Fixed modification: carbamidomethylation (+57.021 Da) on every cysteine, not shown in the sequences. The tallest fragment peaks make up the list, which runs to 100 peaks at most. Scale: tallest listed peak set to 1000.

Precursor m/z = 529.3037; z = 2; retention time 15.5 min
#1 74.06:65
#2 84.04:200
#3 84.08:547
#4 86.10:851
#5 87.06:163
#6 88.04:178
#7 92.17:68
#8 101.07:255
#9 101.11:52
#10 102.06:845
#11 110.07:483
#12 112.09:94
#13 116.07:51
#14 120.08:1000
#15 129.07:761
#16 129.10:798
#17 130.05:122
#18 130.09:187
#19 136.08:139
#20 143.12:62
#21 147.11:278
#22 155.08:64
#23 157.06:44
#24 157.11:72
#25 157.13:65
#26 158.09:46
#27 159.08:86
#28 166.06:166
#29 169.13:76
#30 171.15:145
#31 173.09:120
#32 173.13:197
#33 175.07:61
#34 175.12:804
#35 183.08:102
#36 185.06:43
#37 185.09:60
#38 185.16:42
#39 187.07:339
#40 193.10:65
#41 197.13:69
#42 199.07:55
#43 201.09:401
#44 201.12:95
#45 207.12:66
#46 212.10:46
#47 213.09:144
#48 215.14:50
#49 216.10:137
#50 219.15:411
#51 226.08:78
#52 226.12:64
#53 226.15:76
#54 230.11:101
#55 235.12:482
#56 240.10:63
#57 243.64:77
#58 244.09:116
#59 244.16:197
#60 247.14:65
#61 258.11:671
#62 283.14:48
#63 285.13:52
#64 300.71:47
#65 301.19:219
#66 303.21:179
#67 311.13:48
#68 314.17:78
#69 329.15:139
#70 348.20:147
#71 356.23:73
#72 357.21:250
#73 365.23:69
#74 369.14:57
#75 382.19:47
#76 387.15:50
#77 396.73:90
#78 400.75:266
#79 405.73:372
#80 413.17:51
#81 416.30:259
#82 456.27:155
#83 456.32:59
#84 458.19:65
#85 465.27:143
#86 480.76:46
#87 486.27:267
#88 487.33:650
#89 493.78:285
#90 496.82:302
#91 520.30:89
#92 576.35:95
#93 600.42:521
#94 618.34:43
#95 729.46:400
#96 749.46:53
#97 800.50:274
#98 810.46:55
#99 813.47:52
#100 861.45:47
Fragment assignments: immonium E-H2O (84.04), immonium K-NH3 (84.08), immonium L/I (86.10), a2 (101.07), immonium K (101.11), immonium E (102.06), immonium R-NH3 (112.09), b2 (129.07), y1-H2O (157.11), y1-NH3 (158.09), y1 (175.12), a3 (230.11), b3-H2O (240.10), b3 (258.11), y5++ (300.71), y2 (303.21), b4-H2O (311.13), AEL internal (314.17), b4 (329.15), y6-H2O++ (356.23), y6++ (365.23), GEAE internal (387.15), y7++ (400.75), y3 (416.30), y8-H2O++ (456.27), b5 (458.19), y8++ (465.27), y4 (487.33), y9++ (493.78), p-H2O++ (520.30), y5 (600.42), y6 (729.46), y7 (800.50)
Matches:
* AGEAELALKR (confidence 99%)
Mods: none | Chemical formula: C45H80N14O15 | Calculated mass: 1056.5928 Da | Error: +0.1 ppm | Explained intensity: 47% | Bonds covered: 9 of 9 | Protein match: Sodium/dicarboxylate symporter (VSAL_I1281, B6EK16) | Residues: 423-432 | Organism: Aliivibrio salmonicida | Observed mass: 1056.593 Da | Order not shown by the fragments: none

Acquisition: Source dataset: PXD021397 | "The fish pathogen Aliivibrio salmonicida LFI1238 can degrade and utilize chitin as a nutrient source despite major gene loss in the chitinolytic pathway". Source species: Aliivibrio salmonicida LFI1238. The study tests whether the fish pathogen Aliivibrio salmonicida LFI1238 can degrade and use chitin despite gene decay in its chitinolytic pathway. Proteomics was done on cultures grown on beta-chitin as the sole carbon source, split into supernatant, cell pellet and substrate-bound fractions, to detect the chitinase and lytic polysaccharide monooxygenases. Sample conditions: strain: LFI1238; medium: minimal medium with 1% beta-chitin as sole carbon source; time: mid-exponential phase. Enzymatic digestion was performed using trypsin. Spectra from Q Exactive, fragmentation method HCD.